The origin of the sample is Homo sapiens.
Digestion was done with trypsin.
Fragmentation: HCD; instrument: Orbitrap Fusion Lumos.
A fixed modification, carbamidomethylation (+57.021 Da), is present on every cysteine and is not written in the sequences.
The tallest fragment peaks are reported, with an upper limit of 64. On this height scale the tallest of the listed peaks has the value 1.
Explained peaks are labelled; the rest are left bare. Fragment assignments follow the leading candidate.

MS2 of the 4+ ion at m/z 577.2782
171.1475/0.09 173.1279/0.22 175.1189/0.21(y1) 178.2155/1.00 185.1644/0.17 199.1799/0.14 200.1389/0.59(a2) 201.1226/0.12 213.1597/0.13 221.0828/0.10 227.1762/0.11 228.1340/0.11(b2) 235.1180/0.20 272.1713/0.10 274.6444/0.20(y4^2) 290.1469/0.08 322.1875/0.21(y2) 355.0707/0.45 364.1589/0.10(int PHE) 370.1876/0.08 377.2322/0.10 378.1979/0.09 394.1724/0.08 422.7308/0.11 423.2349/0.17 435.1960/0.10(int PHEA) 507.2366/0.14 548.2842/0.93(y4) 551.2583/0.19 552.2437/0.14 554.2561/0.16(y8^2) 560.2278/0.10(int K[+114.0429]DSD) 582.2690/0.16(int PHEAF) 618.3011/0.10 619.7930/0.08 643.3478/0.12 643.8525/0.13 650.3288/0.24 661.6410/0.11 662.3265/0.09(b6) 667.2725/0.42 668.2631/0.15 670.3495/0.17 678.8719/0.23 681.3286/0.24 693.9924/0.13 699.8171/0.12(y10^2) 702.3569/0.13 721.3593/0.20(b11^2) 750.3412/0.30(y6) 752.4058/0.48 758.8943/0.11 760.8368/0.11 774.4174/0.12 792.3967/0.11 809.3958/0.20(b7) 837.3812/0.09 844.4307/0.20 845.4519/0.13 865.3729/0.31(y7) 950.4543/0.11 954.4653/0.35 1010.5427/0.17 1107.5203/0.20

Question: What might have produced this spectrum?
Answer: NIPHEAFVYQK[+114.0429]DSDPEFR
Assignment confidence: secure

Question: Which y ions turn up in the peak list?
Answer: y1, y2, y4, y6, y7, y8 and y10.

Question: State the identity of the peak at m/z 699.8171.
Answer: The peak at m/z 699.8171 belongs to y10^2, i.e. the last 10 residues (YQKDSDPEFR), charge 2+.